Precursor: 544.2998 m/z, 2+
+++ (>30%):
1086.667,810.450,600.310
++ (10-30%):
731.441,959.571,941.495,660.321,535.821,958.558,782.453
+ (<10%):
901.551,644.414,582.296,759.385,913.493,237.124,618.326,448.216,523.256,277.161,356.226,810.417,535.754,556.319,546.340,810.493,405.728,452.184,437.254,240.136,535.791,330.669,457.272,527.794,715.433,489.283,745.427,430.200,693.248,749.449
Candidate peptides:
1) GREVASPIMK	90%
Elemental formula: C46H82N14O14S; Theoretical neutral mass: 1086.5856 Da; Matched intensity: 30%; Backbone bonds with an ion: 4 of 9; Measured neutral mass: 1086.585 Da
Assignments: y(7) 745.427; b(6) 600.310; b(8) 810.450; b(8)++ 405.728; b(9) 941.495; b(6)-H2O 582.296; a(8) 782.453; a(9) 913.493; parent-NH3++ 535.791

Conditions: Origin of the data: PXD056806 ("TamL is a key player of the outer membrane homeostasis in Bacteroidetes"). This sample is of Flavobacterium johnsoniae origin. Sample details: medium: CYE medium. The enzyme used for digestion was trypsin. Mass spectrometer: timsTOF Pro.